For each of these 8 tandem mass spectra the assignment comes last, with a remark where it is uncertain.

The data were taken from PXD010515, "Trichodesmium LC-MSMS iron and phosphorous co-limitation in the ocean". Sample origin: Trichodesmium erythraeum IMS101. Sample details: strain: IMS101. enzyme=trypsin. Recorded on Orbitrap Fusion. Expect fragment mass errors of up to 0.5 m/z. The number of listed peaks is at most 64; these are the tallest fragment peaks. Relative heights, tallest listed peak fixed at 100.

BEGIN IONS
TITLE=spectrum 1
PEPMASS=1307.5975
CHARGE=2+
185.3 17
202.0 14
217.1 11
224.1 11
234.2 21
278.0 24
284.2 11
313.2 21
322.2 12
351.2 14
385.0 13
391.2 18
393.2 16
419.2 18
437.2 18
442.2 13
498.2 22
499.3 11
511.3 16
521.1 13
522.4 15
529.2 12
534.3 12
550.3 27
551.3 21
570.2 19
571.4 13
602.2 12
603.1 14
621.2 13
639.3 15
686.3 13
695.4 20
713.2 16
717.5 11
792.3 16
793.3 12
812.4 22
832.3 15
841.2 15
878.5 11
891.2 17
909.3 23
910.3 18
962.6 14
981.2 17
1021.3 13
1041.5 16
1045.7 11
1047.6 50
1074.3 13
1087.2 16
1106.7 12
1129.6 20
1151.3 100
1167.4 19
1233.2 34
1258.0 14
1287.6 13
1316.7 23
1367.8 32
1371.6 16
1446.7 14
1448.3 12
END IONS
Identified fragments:
ion	m/z
y2 +SQ	234.2
y4 +YN	511.3
y10	1167.4
b4	437.2
b5 +I	550.3
b6 +Y	713.2
b7 +V	812.4
b10 +TTD	1129.6
b12 +WM	1446.7
b4-H2O	419.2
b6-H2O	695.4
a11	1287.6
Rank 1: ELGHIYVTTDWMPTELESYNSQ with an M+1 precursor [fairly confident]
Chemical formula: C116H169N27O40S
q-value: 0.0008
Protein match: DUF3747 domain-containing protein (Tery_2943, Q110G7)
Observed mass: 2613.180 Da (M+1 peak)
Order not fixed by the main ion series: E1-H4, T8-D10, W11-M12, P13-S18, Y19-N20, S21-Q22

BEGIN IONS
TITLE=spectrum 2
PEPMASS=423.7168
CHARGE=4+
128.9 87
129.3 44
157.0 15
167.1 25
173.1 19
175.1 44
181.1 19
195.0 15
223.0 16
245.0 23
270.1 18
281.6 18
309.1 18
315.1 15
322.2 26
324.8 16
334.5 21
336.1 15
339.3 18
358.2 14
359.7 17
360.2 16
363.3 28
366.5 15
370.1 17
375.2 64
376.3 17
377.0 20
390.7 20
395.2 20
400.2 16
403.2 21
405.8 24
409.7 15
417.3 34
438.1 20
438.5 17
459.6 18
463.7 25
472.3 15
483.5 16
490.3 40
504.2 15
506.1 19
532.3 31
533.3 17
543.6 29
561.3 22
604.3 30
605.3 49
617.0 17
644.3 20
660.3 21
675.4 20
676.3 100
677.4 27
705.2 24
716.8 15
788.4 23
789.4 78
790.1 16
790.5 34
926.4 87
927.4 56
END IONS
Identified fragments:
ion	m/z
y1 +R	175.1
y3 +TV	375.2
y4 +D	490.3
y5 +N[+0.9840]	605.3
y6 +A	676.3
y7 +I	789.4
y8 +H	926.4
y8²⁺	463.7
y9²⁺ +H	532.3
y10²⁺ +G	561.3
b2 +GV	157.0
y3-NH3	358.2
y3 iso1	376.3
y6 iso1	677.4
y8 iso1	927.4
Rank 1: GVSQSLGHHIAN[+0.9840]DTVR [fairly confident]
Chemical formula: C70H114N24O25
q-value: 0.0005
Protein match: Nitrogenase protein alpha chain (nifD, O84929)
Observed mass: 1690.838 Da
Order not fixed by the main ion series: G1-V2, S3-L6, T14-V15

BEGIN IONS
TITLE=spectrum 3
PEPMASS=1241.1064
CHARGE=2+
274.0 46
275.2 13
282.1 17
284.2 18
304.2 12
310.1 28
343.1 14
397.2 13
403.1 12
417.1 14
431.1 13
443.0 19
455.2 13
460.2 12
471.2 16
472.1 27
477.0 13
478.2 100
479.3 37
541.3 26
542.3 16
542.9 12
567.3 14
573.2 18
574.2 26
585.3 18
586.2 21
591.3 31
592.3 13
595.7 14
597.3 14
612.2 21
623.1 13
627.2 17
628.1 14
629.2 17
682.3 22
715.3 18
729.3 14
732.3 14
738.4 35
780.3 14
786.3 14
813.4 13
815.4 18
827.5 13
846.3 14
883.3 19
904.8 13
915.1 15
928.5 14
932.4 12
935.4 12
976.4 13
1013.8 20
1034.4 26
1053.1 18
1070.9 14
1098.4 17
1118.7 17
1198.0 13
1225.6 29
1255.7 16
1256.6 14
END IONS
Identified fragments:
ion	m/z
y2 +YK	310.1
y4 +PA	478.2
y5 +L	591.3
y6 +F	738.4
y14²⁺	815.4
b2 +SW	274.0
b3 +E	403.1
b10	1225.6
y4-H2O	460.2
b4-H2O	472.1
b5-H2O	585.3
b6-H2O	732.3
y4 iso1	479.3
y5 iso1	592.3
Rank 1: SWESLFTFVQNC[+57.0215]GVSFLPAYK with an M+1 precursor [fairly confident]
Chemical formula: C117H166N26O32S
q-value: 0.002
Protein match: Oxygen-dependent coproporphyrinogen-III oxidase (hemF, Q116P7)
Observed mass: 2480.198 Da (M+1 peak)
Order not fixed by the main ion series: S1-W2, S4-T7, F8-Q10, N11-S15, P18-A19, Y20-K21

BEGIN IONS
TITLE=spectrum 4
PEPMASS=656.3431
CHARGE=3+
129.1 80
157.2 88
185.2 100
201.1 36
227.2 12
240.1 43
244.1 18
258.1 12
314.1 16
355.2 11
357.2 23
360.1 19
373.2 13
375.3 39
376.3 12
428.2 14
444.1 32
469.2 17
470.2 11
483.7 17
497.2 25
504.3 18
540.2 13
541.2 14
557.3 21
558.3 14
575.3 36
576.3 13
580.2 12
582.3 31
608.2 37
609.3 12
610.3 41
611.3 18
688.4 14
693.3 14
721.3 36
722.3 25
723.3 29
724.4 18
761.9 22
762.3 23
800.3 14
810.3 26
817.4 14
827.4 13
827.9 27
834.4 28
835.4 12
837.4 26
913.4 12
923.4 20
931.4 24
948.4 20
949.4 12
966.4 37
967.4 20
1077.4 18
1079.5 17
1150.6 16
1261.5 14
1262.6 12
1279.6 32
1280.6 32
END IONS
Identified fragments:
ion	m/z
y3 +KDI	375.3
y4 +E	504.3
y5 +A	575.3
y6 +L	688.4
y7 +E	817.4
y8 +N	931.4
y14²⁺	827.9
b2 +LA	185.2
b3 +E	314.1
b7	810.3
b8 +L	923.4
b10 +IN	1150.6
b11 +E	1279.6
y3-H2O	357.2
y5-H2O	557.3
y8-H2O	913.4
b5-H2O	540.2
b13-H2O²⁺	723.3
a2	157.2
y3 iso1	376.3
y5 iso1	576.3
Rank 1: LAEPFDHLINELAEKDI [confident]
Chemical formula: C89H139N21O29
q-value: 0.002
Protein match: Allophycocyanin, beta subunit (Tery_3835, Q10XZ6)
Observed mass: 1966.007 Da
Order not fixed by the main ion series: L1-A2, P4-H7, K15-I17

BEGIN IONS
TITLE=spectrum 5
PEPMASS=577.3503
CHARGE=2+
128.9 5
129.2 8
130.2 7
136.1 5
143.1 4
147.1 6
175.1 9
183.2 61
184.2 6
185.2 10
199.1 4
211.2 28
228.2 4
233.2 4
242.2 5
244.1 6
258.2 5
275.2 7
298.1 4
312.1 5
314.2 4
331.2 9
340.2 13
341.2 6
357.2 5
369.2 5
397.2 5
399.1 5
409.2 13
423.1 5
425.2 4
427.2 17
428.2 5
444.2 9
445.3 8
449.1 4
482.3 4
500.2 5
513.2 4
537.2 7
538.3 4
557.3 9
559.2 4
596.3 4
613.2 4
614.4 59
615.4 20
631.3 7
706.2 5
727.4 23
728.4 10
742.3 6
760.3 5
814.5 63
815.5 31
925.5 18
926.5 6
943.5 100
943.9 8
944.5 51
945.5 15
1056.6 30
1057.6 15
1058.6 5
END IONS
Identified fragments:
ion	m/z
y1 +R	175.1
y3 +GV	331.2
y4 +I	444.2
y5 +L	557.3
y6 +G	614.4
y7 +I	727.4
y8 +S	814.5
y9 +E	943.5
y10 +I	1056.6
b2 +PI	211.2
b3 +E	340.2
b4 +S	427.2
y3-NH3	314.2
y6-H2O	596.3
y9-H2O	925.5
b4-H2O	409.2
a2	183.2
a3	312.1
b4 iso1	428.2
y6 iso1	615.4
y7 iso1	728.4
y8 iso1	815.5
y10 iso1	1057.6
Rank 1: PIESIGLIGVR [confident]
Chemical formula: C52H92N14O15
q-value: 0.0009
Protein match: Phycobilisome protein (Tery_4799, Q10VH4)
Observed mass: 1152.686 Da
Order not fixed by the main ion series: G9-V10

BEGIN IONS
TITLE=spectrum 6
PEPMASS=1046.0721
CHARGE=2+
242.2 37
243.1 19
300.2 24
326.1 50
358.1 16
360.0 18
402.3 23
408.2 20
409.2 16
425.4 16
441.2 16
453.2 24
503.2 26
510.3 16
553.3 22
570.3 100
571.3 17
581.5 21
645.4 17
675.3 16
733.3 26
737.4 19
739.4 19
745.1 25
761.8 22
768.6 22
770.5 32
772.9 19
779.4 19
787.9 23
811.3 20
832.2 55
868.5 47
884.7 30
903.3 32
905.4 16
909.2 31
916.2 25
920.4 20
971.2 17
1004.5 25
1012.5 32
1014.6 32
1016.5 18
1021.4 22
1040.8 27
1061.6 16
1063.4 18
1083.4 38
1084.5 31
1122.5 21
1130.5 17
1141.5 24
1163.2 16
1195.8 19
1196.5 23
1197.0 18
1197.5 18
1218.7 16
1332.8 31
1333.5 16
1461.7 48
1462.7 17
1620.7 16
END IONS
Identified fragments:
ion	m/z
y3 +GQR	360.0
y5 +PI	570.3
y7 +SI	770.5
y8 +N	884.7
y9 +Q	1012.5
y10 +A	1083.4
y11 +I	1196.5
y16	1620.7
y16²⁺	811.3
y17²⁺ +D	868.5
b2 +IQ	242.2
y5-NH3	553.3
b4-NH3	453.2
b11-NH3	1061.6
y5 iso1	571.3
y10 iso1	1084.5
Rank 1: IQLDPGGNVIAQNSIPIGQR with an M+1 precursor [confident]
Chemical formula: C90H152N28O29
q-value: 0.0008
Protein match: Glucose sorbosone dehydrogenase (Tery_4458, Q10WC9)
Observed mass: 2090.130 Da (M+1 peak)
Order not fixed by the main ion series: I1-Q2, P5-V9, S14-I15, P16-I17, G18-R20

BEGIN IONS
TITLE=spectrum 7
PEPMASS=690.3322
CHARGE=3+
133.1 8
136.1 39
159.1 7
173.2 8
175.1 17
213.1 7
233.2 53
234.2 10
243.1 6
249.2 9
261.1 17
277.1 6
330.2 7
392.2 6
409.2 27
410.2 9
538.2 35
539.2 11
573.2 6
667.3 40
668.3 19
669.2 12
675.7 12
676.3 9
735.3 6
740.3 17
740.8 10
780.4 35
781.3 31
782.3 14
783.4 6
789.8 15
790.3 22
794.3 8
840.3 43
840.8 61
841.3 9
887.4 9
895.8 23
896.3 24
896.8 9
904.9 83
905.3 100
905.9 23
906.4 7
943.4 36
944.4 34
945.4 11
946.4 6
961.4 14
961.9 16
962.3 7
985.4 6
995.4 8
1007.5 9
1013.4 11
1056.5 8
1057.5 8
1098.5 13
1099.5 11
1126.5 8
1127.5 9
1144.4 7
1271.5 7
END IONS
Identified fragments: no assignments
Rank 1: unassigned
Observed mass: 2067.975 Da

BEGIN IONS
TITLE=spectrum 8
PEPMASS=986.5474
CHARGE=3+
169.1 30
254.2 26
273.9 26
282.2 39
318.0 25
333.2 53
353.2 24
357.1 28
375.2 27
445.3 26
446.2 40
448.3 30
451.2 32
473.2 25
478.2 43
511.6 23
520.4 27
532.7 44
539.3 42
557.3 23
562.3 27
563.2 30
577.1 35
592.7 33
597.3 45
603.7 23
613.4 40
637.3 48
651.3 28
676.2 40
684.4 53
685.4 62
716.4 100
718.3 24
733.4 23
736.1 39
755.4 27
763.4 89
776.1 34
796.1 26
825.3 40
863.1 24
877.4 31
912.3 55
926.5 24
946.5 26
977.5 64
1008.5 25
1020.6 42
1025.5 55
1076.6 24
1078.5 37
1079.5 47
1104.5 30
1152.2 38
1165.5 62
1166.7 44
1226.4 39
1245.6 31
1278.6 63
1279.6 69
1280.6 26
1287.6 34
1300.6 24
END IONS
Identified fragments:
ion	m/z
y3 +GTR	333.2
y4 +L	446.2
y6 +TE	676.2
y7 +S	763.4
y9 +TL	977.5
y10 +T	1078.5
y11 +S	1165.5
y12 +I	1278.6
b6	716.4
b8 +PV	912.3
b9 +I	1025.5
y5-H2O	557.3
b9-NH3	1008.5
b10-H2O	1104.5
Rank 1: IDLPNYPVIPAIVSSVISTTLSTELGTR with an M+1 precursor [fairly confident]
Chemical formula: C133H222N32O43
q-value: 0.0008
Protein match: UDP-3-O-acyl-N-acetylglucosamine deacetylase (lpxC, Q10ZA3)
Observed mass: 2956.620 Da (M+1 peak)
Order not fixed by the main ion series: I1-Y6, P7-V8, P10-V16, T20-L21, T23-E24, G26-R28